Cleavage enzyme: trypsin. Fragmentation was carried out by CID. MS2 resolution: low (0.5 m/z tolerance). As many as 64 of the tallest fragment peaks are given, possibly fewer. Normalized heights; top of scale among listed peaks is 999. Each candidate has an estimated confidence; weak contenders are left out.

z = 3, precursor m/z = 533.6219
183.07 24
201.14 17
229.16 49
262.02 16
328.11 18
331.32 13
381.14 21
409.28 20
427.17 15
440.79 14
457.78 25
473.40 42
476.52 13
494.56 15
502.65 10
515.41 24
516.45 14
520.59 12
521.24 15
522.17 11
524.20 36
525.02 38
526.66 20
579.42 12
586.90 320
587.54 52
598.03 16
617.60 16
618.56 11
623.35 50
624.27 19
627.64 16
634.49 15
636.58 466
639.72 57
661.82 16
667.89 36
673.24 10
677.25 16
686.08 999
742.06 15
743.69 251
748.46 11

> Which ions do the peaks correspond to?
229.16 is b2 | 457.78 is y11+++ | 473.40 is y7++ | 524.20 is b5-NH3 | 586.90 is y9++ | 636.58 is y10++ | 686.08 is y11++ | 743.69 is y12++

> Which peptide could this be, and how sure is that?
LDVVNLQEELDRR
Probability: 99%
Competing matches: none

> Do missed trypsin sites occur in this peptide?
Yes; the enzyme missed 1, after R12.